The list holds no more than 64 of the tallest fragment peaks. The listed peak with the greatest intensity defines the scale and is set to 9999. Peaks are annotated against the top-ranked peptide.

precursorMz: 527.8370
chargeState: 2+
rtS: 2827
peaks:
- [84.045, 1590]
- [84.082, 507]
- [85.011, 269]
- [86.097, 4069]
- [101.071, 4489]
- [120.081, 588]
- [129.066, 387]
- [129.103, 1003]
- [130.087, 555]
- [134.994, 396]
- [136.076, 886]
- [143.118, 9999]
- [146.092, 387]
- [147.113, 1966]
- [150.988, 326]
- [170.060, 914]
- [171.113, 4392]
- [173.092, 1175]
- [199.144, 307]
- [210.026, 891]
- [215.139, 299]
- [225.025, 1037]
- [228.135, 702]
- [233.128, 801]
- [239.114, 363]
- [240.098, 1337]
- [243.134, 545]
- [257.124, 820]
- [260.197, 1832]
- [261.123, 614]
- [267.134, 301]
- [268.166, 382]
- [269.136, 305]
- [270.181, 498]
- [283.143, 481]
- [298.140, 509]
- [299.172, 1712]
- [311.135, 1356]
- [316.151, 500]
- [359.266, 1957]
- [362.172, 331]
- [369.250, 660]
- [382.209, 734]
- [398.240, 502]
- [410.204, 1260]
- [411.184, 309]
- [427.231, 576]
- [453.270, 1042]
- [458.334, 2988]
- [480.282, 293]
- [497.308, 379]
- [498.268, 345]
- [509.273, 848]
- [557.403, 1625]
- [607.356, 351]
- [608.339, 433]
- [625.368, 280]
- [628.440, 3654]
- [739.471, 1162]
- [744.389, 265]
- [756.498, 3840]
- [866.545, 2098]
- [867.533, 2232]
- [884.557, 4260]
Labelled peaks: 147.11 [y1], 260.20 [y2], 359.27 [y3], 458.33 [y4], 557.40 [y5], 628.44 [y6], 756.50 [y7], 884.56 [y8], 171.11 [b2], 299.17 [b3], 427.23 [b4], 498.27 [b5], 129.10 [y1-H2O], 130.09 [y1-NH3], 739.47 [y7-NH3], 867.53 [y8-NH3], 410.20 [b4-NH3], 143.12 [a2], 199.14 [int(VV)], 228.14 [int(VQ)], 257.12 [int(QQ)], 270.18 [int(AVV)], 369.25 [int(AVVV)], 398.24 [int(QAVV)], 84.05 [Imm-Q-NH3], 84.08 [Imm-K-NH3], 86.10 [Imm-L/I], 101.07 [Imm-Q]
Assignment: AVQQAVVVLK
P(correct): 0.99
Not ruled out: none in contention
Molecular formula: C48H87N13O13
Calculated mass: 1053.6546 Da
Share of listed intensity explained: 73%
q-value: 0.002
Protein: superoxide dismutase (GEV33_011676, A0A8J6L7V8)
Neutral mass: 1053.659 Da
Residues the ladder does not order: A1-V2

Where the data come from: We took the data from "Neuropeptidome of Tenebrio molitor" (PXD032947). Source organism: Tenebrio molitor. No digest: the peptides were measured without adding a protease. Note that the instrument was Q Exactive.